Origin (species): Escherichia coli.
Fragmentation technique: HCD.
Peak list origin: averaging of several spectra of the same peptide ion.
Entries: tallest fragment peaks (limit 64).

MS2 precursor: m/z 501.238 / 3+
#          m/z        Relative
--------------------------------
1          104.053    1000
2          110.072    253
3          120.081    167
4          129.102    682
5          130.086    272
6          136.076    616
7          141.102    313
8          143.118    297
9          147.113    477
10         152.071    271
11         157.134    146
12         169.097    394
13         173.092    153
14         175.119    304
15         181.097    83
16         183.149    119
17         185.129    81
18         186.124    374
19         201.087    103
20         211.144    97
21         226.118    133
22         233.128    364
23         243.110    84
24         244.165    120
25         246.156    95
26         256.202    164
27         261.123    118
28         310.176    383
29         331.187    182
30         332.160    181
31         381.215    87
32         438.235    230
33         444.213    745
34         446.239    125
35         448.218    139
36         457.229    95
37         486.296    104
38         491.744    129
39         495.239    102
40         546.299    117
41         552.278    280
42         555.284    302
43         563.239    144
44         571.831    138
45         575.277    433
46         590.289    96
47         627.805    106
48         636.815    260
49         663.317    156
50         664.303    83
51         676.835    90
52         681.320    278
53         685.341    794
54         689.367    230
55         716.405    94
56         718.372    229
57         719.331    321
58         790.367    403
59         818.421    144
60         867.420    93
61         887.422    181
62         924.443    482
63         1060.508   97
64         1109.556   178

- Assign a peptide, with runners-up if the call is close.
  MPYK(+58.01)GSVENGAYK
Reliability: confident, 99%

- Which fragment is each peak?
  147.113 = y1 +K, 310.176 = y2 +Y, 381.215 = y3 +A, 438.235 = y4 +G, 552.278 = y5 +N, 681.320 = y6 +E, 867.420 = y8 +SV, 924.443 = y9 +G, 129.102 = y1-H2O, 130.086 = y1-NH3, 332.160 = y6-H2O++, 676.835 = y12-H2O++, 495.239 = precursor-H2O+++, 243.110 = internal-NGA, 104.053 = imm. M, 136.076 = imm. Y

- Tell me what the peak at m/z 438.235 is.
  That's y4 at m/z 438.235, in other words the last 4 residues (GAYK), charge 1+.

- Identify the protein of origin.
  Outer membrane protein A (ompA, P0A910), residues 82 to 94.

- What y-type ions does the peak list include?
  y1, y2, y3, y4, y5, y6, y8 and y9.